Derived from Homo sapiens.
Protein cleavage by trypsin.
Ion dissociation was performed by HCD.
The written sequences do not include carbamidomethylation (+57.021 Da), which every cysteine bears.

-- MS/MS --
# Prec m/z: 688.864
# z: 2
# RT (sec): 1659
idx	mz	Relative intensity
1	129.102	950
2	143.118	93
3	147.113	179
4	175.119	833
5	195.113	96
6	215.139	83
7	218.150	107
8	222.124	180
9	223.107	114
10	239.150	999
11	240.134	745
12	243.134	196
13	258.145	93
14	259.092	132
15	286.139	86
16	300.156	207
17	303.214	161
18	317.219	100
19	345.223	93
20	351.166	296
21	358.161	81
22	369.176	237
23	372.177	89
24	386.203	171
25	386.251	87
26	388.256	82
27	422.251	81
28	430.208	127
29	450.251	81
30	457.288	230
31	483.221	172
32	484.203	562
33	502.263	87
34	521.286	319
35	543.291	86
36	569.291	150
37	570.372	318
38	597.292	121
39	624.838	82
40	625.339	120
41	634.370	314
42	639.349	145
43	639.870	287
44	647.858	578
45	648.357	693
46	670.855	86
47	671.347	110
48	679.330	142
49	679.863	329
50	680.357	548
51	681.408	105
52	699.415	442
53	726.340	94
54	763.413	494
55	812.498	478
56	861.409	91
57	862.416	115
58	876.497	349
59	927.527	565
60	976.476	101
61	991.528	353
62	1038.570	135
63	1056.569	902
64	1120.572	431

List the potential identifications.
QKEDLELAM(+15.99)KR (prob. 0.99)

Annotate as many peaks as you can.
{"239.150": "b2-H2O", "1056.569": "y9-CH4SO", "175.119": "y1", "240.134": "b2-NH3", "927.527": "y8-CH4SO", "484.203": "b4-NH3", "680.357": "precursor-NH3++", "763.413": "y6", "812.498": "y7-CH4SO", "699.415": "y6-CH4SO", "1120.572": "y9", "991.528": "y8", "876.497": "y7", "679.863": "precursor-H2O++", "521.286": "y4", "570.372": "y5-CH4SO", "634.370": "y5", "369.176": "b3-NH3", "457.288": "y4-CH4SO", "243.134": "internal-LE", "483.221": "b4-H2O", "386.203": "b3", "303.214": "y2", "597.292": "b5-NH3", "625.339": "y10++ isotope", "258.145": "internal-KE", "386.251": "y3-CH4SO", "215.139": "internal-LE-CO", "624.838": "y10++", "358.161": "internal-EDL", "450.251": "y3"}

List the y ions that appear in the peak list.
y1, y2, y3, y4, y5, y6, y7, y8, y9 and y10.